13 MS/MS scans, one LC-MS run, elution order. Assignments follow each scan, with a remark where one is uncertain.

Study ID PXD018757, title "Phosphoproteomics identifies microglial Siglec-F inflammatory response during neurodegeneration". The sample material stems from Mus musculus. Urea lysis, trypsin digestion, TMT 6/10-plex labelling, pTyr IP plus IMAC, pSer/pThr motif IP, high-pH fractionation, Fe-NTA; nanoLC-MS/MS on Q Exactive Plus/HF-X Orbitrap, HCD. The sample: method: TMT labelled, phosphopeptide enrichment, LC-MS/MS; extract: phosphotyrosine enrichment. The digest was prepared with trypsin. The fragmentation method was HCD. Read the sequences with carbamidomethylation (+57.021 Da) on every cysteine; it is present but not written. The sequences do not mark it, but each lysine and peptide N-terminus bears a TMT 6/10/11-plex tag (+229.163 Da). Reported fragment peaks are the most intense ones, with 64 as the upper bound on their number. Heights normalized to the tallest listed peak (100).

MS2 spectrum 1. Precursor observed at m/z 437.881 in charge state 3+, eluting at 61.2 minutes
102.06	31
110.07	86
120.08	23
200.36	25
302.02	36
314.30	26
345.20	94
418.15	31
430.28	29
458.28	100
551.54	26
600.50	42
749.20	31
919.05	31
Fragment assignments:
b2	458.28
b1	345.20
imm. H	110.07
imm. E	102.06
y2	418.15
a2	430.28
Proposed peptides:
  DIVEAHY[+79.9663]R, strong
PTMs: phosphorylation on Y7; Calculated mass: 1310.6223 Da; Cleavages seen: 3 of 7

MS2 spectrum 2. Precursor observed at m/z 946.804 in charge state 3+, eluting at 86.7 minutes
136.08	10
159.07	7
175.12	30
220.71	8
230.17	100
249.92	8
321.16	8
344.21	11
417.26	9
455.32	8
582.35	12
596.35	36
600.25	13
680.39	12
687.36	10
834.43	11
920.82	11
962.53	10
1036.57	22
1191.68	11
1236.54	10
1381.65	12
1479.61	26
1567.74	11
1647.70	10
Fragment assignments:
tag ion	230.17
b6^2	596.35
y1	175.12
y12	1479.61
b8^2	680.39
b1	344.21
b5	834.43
b6	1191.68
y14	1647.70
imm. Y	136.08
b4	687.36
a2	417.26
y2-NH3	321.16
int(KP)	455.32
Proposed peptides:
  NTQNFKPAPATNTQNY[+79.9663]ATYR, weak
  NTQNFKPAPATNT[+79.9663]QNYATYR, very weak
  NTQNFKPAPATNTQNYATY[+79.9663]R, very weak
  NTQNFKPAPAT[+79.9663]NTQNYATYR, very weak
Positional isomers that this scan does not fully resolve.

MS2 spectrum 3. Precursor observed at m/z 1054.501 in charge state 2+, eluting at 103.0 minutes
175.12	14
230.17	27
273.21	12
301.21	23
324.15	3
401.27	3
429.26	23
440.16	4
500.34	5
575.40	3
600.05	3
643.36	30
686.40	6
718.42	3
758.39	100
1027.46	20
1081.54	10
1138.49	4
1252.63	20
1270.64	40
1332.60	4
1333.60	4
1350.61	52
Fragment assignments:
b5	758.39
y11	1350.61
b4	643.36
tag ion	230.17
b2	429.26
b1	301.21
y8	1027.46
y1	175.12
a1	273.21
b8	1081.54
a3	500.34
y9-H2O	1138.49
int(PVY[+79.9663])	440.16
y11-H2O+i	1333.60
y11-H2O	1332.60
a2	401.27
int(PPE)	324.15
Proposed peptides:
  AQVDDPPEPVY[+79.9663]ANVER, strong
PTMs: phosphorylation on Y11; Calculated mass: 2106.9826 Da; Cleavages seen: 6 of 15

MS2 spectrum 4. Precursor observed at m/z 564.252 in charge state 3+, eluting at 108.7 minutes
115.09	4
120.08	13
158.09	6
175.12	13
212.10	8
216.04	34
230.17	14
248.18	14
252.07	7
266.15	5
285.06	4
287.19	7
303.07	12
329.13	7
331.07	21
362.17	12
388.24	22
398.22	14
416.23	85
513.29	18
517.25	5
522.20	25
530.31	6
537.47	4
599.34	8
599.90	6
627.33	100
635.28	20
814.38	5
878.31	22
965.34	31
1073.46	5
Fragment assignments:
b2	416.23
y8	965.34
a2	388.24
b3	513.29
tag ion	230.17
b2-H2O	398.22
y1	175.12
b1	287.19
y1-NH3	158.09
Proposed peptides:
  GEPRGS[+79.9663]TGLANS[+79.9663]R, weak
  GEPRGS[+79.9663]T[+79.9663]GLANSR, very weak
  GEPRGST[+79.9663]GLANS[+79.9663]R, very weak
Positional isomers that this scan does not fully resolve.

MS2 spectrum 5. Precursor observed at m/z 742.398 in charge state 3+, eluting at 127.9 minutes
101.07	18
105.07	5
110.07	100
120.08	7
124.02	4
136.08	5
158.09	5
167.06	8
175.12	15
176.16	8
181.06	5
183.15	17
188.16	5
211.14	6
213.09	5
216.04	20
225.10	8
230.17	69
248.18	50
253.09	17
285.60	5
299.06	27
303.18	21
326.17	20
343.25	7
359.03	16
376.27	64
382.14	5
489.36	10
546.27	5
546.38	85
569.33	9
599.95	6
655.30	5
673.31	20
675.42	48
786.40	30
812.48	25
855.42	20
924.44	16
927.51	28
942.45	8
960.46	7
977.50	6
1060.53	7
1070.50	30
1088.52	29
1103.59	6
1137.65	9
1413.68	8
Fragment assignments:
imm. H	110.07
y3	546.38
tag ion	230.17
y1	376.27
y4	675.42
b7-H2O	1070.50
b4	786.40
b7	1088.52
y6	927.51
y5	812.48
int(PID)	326.17
b5-H2O	855.42
b3	673.31
imm. Y(ph)	216.04
imm. Q	101.07
int(DH)	253.09
int(PI-CO)	183.15
y2	489.36
y8^2	569.33
y8	1137.65
b6-H2O	942.45
b10	1413.68
int(DH-CO)	225.10
b1	343.25
b6	960.46
a7	1060.53
int(PI)	211.14
b3-H2O	655.30
int(DHE)	382.14
imm. Y	136.08
Proposed peptides:
  IY[+79.9663]SLSSQPIDHEGIK, very strong
PTMs: phosphorylation on Y2; Calculated mass: 2224.1546 Da; Cleavages seen: 11 of 14

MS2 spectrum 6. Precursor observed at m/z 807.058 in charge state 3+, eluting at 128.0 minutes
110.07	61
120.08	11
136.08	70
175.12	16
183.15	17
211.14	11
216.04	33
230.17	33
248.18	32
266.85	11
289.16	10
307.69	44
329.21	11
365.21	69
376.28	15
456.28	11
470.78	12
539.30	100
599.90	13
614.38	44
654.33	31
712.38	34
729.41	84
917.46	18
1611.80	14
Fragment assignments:
b4	729.41
imm. Y	136.08
b4^2	365.21
b3^2	307.69
b3	614.38
b4-NH3	712.38
tag ion	230.17
imm. Y(ph)	216.04
y1	376.28
Proposed peptides:
  LDRDEERAY[+79.9663]VLY[+79.9663]MK, weak

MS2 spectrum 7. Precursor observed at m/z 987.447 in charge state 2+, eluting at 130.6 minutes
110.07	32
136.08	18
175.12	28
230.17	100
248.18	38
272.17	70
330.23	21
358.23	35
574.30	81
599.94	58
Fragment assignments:
tag ion	230.17
b3	574.30
y2	272.17
b1	358.23
y1	175.12
a1	330.23
imm. Y	136.08
Proposed peptides:
  QSEPGSEGDY[+79.9663]MVLPR, moderate
  QSEPGS[+79.9663]EGDYMVLPR, very weak
Positional isomers that this scan does not fully resolve.

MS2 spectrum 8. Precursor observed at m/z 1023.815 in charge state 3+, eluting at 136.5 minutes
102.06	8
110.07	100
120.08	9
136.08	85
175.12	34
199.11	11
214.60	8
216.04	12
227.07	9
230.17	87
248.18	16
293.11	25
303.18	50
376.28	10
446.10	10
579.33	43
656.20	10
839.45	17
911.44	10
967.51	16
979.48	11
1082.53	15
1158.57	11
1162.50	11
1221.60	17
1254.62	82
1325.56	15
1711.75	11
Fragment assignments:
imm. H	110.07
tag ion	230.17
imm. Y	136.08
y11	1254.62
b3	579.33
y1	175.12
int(YE)	293.11
b5	839.45
b6	967.51
b7	1082.53
b8	1325.56
imm. Y(ph)	216.04
imm. E	102.06
Proposed peptides:
  VYSPYQDY[+79.9663]YEVVPPNAHEATYVR, strong
  VYSPYQDYY[+79.9663]EVVPPNAHEATYVR, very weak
Positional isomers that this scan does not fully resolve.
PTMs: phosphorylation on Y8; Calculated mass: 3068.4160 Da; Cleavages seen: 7 of 22

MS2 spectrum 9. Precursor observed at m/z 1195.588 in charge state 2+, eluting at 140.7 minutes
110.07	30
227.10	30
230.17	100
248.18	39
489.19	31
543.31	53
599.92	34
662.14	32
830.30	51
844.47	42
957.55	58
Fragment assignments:
tag ion	230.17
b8	957.55
b4	543.31
y6	830.30
b7	844.47
y3	489.19
int(PE)	227.10
Proposed peptides:
  GAGQTVTIIAQYQPEDY[+79.9663]AR, strong
PTMs: phosphorylation on Y17; Calculated mass: 2389.1518 Da; Cleavages seen: 5 of 18

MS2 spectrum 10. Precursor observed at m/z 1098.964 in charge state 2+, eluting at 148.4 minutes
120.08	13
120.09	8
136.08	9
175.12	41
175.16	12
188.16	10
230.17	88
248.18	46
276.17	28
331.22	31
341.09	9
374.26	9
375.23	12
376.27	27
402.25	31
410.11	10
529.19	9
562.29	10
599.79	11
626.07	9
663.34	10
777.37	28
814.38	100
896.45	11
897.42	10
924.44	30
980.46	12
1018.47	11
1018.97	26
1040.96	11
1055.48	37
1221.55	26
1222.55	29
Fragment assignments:
y6	814.38
tag ion	230.17
y1	175.12
b7	1055.48
b1	331.22
b2	402.25
b6	924.44
b5	777.37
y2	276.17
imm. F	120.08
y3	375.23
y7-H3PO4	897.42
b4	663.34
b3	562.29
int(PY[+79.9663])	341.09
imm. Y	136.08
a2	374.26
Proposed peptides:
  TACTNFMM[+15.9949]T[+79.9663]PY[+79.9663]VVTR, moderate
  TACTNFM[+15.9949]MT[+79.9663]PY[+79.9663]VVTR, very weak
Positional isomers that this scan does not fully resolve.

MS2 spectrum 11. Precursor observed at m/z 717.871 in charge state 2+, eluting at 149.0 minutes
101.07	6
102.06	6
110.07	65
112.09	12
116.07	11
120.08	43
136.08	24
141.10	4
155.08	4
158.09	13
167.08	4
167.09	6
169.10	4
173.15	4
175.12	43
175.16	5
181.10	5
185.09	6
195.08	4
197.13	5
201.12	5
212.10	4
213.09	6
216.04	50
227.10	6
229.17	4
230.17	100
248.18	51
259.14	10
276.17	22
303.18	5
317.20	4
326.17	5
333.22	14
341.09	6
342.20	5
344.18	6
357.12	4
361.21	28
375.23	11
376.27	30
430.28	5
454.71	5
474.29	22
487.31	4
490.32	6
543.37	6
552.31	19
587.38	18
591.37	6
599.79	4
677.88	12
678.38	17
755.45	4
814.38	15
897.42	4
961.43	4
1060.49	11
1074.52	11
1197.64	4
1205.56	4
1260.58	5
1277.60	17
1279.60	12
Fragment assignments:
tag ion	230.17
imm. Y(ph)	216.04
y1	175.12
b1	361.21
imm. Y	136.08
y2	276.17
b2	474.29
b3	587.38
a1	333.22
y1-NH3	158.09
imm. R-NH3	112.09
y8	1074.52
y3	375.23
b6	1060.49
y2-NH3	259.14
imm. E	102.06
y7	961.43
Proposed peptides:
  MLLY[+79.9663]TEVTR, very strong
PTMs: phosphorylation on Y4; Calculated mass: 1433.7192 Da; Cleavages seen: 6 of 8

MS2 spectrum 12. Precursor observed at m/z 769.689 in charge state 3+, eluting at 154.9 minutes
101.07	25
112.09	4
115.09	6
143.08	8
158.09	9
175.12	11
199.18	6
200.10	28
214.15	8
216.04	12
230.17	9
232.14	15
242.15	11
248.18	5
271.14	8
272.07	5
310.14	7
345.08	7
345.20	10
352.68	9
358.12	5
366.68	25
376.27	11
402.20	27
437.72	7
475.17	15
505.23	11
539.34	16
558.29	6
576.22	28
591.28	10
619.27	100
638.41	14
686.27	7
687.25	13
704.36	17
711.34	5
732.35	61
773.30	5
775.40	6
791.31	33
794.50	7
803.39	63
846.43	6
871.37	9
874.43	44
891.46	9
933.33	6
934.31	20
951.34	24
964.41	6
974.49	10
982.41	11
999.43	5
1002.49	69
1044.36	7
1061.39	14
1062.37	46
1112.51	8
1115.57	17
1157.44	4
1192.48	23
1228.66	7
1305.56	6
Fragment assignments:
b3	619.27
b7	1002.49
b5	803.39
b4	732.35
y8-NH3	1062.37
b6	874.43
y6	791.31
y4	576.22
int(AQ)	200.10
imm. Q	101.07
y7	951.34
y9	1192.48
y7-NH3	934.31
a4	704.36
b8	1115.57
y2	232.14
y3	475.17
y8-H2O	1061.39
y5-NH3	687.25
imm. Y(ph)	216.04
y1	175.12
int(QL)	242.15
b2	505.23
b1	345.20
a7	974.49
a3	591.28
y1-NH3	158.09
tag ion	230.17
int(AA)	143.08
int(AAQ)	271.14
int(QL-CO)	214.15
b9	1228.66
y5-H2O	686.27
int(TY[+79.9663])	345.08
y7-H2O	933.33
a5	775.40
int(AA-CO)	115.09
y10	1305.56
a6	846.43
y6-H2O	773.30
imm. R-NH3	112.09
Proposed peptides:
  DCNLAAQLLQCSQTY[+79.9663]GR, very strong
PTMs: phosphorylation on Y15; Calculated mass: 2306.0388 Da; Cleavages seen: 15 of 16

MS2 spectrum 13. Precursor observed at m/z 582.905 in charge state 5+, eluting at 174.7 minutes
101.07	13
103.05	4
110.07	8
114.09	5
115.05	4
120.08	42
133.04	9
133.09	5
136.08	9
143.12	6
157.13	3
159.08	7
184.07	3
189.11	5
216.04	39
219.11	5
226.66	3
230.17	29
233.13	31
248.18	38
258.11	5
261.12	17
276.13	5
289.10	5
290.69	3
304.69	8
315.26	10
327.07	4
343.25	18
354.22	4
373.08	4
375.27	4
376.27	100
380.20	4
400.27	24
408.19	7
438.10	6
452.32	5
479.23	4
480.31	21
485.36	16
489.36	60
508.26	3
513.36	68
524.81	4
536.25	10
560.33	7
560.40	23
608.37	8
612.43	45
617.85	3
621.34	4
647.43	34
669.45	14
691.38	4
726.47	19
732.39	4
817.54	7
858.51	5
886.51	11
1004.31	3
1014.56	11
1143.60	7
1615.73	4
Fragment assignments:
y1	376.27
b3	513.36
y2	489.36
b4	612.43
imm. F	120.08
imm. Y(ph)	216.04
y4	647.43
int(PY-CO)	233.13
tag ion	230.17
b2	400.27
y3	560.40
b6	726.47
b1	343.25
int(PY)	261.12
a3	485.36
b5	669.45
imm. Q	101.07
b8	1014.56
b7	886.51
int(PYFAG)	536.25
a1	315.26
imm. Y	136.08
imm. C(cam)	133.04
b9	1143.60
int(PYF)	408.19
y6	817.54
int(TG)	159.08
int(FA)	219.11
int(QE)	258.11
int(FAG)	276.13
a7	858.51
int(CQ)	289.10
b13	1615.73
int(GG)	115.05
int(EY[+79.9663])	373.08
int(APYF)	479.23
Proposed peptides:
  IGIVGGCQEY[+79.9663]TGAPYFAGISALK, moderate
  IGIVGGCQEYTGAPY[+79.9663]FAGISALK, very weak
  IGIVGGCQEYT[+79.9663]GAPYFAGISALK, very weak
Positional isomers that this scan does not fully resolve.